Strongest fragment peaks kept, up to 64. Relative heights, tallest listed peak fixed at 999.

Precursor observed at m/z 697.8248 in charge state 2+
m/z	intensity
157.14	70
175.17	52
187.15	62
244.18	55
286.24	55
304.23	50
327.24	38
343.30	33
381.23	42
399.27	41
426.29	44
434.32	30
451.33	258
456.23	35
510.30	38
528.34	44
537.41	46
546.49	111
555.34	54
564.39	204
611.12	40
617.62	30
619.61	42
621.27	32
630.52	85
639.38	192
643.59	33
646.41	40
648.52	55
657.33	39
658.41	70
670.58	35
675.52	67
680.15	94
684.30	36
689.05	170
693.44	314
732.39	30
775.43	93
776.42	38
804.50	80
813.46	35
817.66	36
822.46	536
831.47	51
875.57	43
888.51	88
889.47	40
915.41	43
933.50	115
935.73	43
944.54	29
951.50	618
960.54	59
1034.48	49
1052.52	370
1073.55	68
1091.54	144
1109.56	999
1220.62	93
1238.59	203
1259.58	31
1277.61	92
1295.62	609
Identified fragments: 1109.56 -> y9, 951.50 -> y7, 1295.62 -> y11, 822.46 -> y6, 1052.52 -> y8, 693.44 -> y5, 451.33 -> y3, 564.39 -> y4, 1238.59 -> y10, 639.38 -> y11-H2O^2, 689.05 -> prec-H2O^2, 1091.54 -> b10, 933.50 -> y7-H2O, 546.49 -> y9-H2O^2 or y4-H2O, 1220.62 -> b11, 1277.61 -> y11-H2O, 804.50 -> y6-H2O, 1073.55 -> b10-H2O, 648.52 -> y11^2, 175.17 -> y1, 831.47 -> b8, 304.23 -> y2, 1034.48 -> y8-H2O, 426.29 -> b5-H2O, 684.30 -> b7-H2O, 813.46 -> b8-H2O, 343.30 -> b4, 434.32 -> y3-NH3, 944.54 -> b9
Rank 1: VGEGTEEEIFER
Conf.: very strong, 99%
Modifications: none
Theoretical neutral mass: 1393.6361 Da
Explained intensity: 77%
Cleavages seen: 11 of 11
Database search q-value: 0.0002
Order taken from the database: none

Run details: Sample conditions: run type: fraction series; organism: Candidatus Nanohaloarchaeum antarcticus with Halorubrum lacusprofundi (enrichment co-culture); material: cells (whole cell protein extract); extract: SDS-PAGE gel slice, in-gel trypsin digest; fraction: gel slice below 52 kDa. Proteins were digested with trypsin. Source instrument: Orbitrap Fusion Lumos. Expect fragment mass errors of up to 0.5 m/z.